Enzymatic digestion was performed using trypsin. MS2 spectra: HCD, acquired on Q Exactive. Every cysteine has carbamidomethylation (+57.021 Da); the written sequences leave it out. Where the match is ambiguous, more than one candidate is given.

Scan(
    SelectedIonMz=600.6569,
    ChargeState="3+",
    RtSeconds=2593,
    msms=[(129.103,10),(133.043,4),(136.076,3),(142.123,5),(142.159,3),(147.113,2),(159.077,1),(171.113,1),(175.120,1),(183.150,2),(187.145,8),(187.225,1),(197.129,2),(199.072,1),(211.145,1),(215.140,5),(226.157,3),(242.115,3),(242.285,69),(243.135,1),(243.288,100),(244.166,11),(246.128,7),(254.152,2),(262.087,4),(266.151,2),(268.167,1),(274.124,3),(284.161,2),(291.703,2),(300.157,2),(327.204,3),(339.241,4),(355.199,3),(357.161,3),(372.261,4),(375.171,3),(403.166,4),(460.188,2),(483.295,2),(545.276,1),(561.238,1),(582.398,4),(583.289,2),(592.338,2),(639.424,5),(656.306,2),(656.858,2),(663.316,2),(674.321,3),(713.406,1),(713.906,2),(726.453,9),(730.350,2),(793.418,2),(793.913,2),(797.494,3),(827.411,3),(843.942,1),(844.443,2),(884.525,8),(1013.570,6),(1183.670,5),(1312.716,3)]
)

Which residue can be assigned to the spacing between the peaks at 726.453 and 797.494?
The spacing of 71.041 matches alanine (A), whose residue mass is 71.037.

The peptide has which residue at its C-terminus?
Lysine, symbol K.

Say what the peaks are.
* 129.103 = y(1)-H2O
* 133.043 = imm. C(cam)
* 147.113 = y(1)
* 187.145 = a(2)
* 197.129 = b(2)-H2O
* 215.140 = b(2)
* 226.157 = y(2)-H2O
* 242.115 = SGP internal
* 244.166 = y(2)
* 268.167 = GPL internal
* 291.703 = y(5) 2+
* 300.157 = LEG internal
* 339.241 = PLK internal
* 355.199 = SGPL internal
* 357.161 = b(3)-H2O
* 372.261 = y(3)
* 375.171 = b(3)
* 403.166 = CLE internal
* 460.188 = CLEG internal
* 582.398 = y(5)
* 592.338 = y(12) 2+
* 639.424 = y(6)
* 656.306 = b(6)-H2O
* 656.858 = y(13) 2+
* 674.321 = b(6)
* 713.406 = y(14) 2+
* 713.906 = y(14) 2+ iso1
* 726.453 = y(7)
* 793.418 = y(15) 2+
* 793.913 = y(15) 2+ iso1
* 797.494 = y(8)
* 843.942 = y(16) 2+
* 844.443 = y(16) 2+ iso1
* 884.525 = y(9)
* 1013.570 = y(10)
* 1183.670 = y(12)
* 1312.716 = y(13)

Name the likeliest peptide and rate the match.
#1 ITCLEGLESASGPLKPK [high, 99%]